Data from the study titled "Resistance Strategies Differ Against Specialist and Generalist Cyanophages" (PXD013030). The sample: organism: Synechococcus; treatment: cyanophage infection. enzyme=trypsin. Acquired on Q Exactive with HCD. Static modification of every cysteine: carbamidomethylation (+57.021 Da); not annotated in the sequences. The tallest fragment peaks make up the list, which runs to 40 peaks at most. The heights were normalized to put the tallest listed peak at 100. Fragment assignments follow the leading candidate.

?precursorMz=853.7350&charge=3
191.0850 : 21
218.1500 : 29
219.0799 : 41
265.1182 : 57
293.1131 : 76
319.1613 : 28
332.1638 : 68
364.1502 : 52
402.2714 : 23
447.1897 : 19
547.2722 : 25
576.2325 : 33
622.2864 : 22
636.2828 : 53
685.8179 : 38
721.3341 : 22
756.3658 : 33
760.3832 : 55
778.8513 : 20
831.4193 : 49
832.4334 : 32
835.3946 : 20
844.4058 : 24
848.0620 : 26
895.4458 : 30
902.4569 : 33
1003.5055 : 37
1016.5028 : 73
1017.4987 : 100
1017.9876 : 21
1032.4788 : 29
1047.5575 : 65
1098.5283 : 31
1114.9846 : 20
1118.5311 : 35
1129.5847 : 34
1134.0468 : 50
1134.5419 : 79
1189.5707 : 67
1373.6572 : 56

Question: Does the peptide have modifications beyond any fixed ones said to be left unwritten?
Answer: Modifications to report: none.

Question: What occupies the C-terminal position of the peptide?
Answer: The residue is lysine (K).

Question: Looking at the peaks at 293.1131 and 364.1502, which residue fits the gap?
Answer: gap=71.0371; residue=alanine (A); residue mass=71.0371

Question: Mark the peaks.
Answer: y2 +AK = 218.15 | y4 +AI = 402.27 | y8 = 832.43 | y10 +GN = 1003.51 | y11 +D = 1118.53 | y12 +A = 1189.57 | y17²⁺ = 895.45 | y20²⁺ +YGW = 1098.53 | y21²⁺ +A = 1134.05 | y21³⁺ = 756.37 | b2 +YE = 293.11 | b3 +A = 364.15 | b10²⁺ = 636.28 | b11²⁺ +V = 685.82 | b12²⁺ +A = 721.33 | b13²⁺ +D = 778.85 | b20²⁺ = 1114.98 | a2 = 265.12 | prec-NH3³⁺ = 848.06 | y21²⁺ iso1 = 1134.54

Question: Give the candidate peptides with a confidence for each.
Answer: YEAYGWHVQHVADGNTDVDAIAK
Match probability: 99%
Another precursor seems to contribute: M[Oxidation]AIDEINAAGGVEVDGK/2 at m/z 852.91, with b2 = 219.08 | y3 = 319.16 | b3 = 332.16 | b4 = 447.19 | y5 = 547.27 | b5 = 576.23 | y8 = 760.38 | y9 = 831.42 | y10 = 902.46 | y11 = 1016.50 | y12 = 1129.58 | y14 = 1373.66